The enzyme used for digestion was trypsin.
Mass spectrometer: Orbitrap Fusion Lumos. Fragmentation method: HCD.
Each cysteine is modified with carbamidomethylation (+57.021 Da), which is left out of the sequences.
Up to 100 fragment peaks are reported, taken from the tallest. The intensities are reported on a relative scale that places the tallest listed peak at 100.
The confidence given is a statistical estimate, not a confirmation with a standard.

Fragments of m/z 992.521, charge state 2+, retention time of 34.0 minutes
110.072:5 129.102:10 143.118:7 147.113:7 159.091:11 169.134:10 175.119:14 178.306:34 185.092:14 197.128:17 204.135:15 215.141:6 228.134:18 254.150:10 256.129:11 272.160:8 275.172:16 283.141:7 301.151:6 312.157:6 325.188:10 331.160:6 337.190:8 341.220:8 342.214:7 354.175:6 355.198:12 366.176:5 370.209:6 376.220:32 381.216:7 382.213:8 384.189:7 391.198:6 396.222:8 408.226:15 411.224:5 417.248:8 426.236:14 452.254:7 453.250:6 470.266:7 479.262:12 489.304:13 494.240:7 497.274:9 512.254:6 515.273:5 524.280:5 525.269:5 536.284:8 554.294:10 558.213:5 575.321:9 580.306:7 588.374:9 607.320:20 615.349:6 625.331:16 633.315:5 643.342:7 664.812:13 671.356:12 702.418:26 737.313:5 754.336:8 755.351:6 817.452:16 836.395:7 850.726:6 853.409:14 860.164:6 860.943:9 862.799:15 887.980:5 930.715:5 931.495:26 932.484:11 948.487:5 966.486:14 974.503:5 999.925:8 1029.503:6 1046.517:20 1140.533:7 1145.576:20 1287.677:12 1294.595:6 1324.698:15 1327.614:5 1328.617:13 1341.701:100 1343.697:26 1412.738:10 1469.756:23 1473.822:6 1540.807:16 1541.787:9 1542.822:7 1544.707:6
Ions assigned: y1-H2O = 129.102, a2 = 143.118, y1 = 147.113, internal PV-CO = 169.134, internal PV = 197.128, y2 = 204.135, internal LT = 215.141, b3-H2O = 254.150, b3 = 272.160, y3 = 275.172, internal TAAG = 301.151, internal GAPV = 325.188, b4-H2O = 355.198, y4 = 376.220, internal PVVD = 411.224, b5-H2O = 426.236, y5 = 489.304, b6-H2O = 497.274, internal PVVDN = 525.269, b7-H2O = 554.294, y6 = 588.374, a8 = 615.349, b8-H2O = 625.331, b8 = 643.342, y13^2 = 671.356, y7 = 702.418, y8 = 817.452, y9 = 931.495, y10 = 1046.517, y11 = 1145.576, y13 = 1341.701, y14 = 1412.738, y15 = 1469.756, y16 = 1540.807
ID: GLTTAAGAPVVDNN(deam)NVITAGK
P(correct): 0.85
Other contenders: GLTTAAGAPVVDN(deam)NNVITAGK (0.05)
The doubt is over which residue is modified.
Modifications: deamidation on N14
Backbone bonds with an ion: 16 of 20
Residues whose order the peaks leave open: G1-T3, T4-A5, P9-V10